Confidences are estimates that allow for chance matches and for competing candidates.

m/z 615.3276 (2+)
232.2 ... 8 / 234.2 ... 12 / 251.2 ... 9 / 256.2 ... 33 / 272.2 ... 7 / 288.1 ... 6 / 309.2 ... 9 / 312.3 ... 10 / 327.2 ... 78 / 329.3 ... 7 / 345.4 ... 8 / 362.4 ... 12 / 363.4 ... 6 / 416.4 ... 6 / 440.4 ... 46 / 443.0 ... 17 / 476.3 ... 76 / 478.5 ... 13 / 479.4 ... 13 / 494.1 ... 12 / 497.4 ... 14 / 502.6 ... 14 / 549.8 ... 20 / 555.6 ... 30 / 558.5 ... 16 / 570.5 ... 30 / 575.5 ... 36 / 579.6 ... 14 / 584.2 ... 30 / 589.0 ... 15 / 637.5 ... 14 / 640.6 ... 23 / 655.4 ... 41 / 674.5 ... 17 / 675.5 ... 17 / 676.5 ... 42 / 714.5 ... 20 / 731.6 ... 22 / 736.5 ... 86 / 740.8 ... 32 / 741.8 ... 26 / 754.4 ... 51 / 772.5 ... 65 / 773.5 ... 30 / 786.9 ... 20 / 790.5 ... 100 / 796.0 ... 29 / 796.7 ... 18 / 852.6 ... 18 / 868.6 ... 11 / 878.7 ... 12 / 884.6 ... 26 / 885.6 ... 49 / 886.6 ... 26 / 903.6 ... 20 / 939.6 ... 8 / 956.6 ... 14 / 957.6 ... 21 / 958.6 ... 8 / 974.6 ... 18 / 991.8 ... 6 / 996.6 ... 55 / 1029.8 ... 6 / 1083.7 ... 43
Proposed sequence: (+27.99)-VQALNTVNQSK - 0.90
Cleavages seen: 9 of 10; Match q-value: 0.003; Protein's organism: Homo sapiens; Precursor neutral mass: 1228.641 Da
Peaks accounted for: 234.2 y2 | 362.4 y3 | 476.3 y4 | 575.5 y5 | 288.1 y5++ | 676.5 y6 | 790.5 y7 | 903.6 y8 | 974.6 y9 | 256.2 b2 | 327.2 b3 | 440.4 b4 | 655.4 b6 | 754.4 b7 | 868.6 b8 | 996.6 b9 | 1083.7 b10 | 956.6 y9-H2O | 957.6 y9-NH3 | 309.2 b3-H2O | 637.5 b6-H2O | 736.5 b7-H2O | 958.6 y9-NH3 isotope

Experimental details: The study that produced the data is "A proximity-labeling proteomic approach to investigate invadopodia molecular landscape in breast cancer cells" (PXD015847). The analysed material came from Homo sapiens. Sample conditions: strain: MDA-MB-231; material: cells; extract: avidin pulldown of biotinylated proteins. Enzymatic digestion was performed using trypsin. Measured on LTQ Orbitrap Velos. Fragment masses are of low resolution, good to about 0.5 m/z.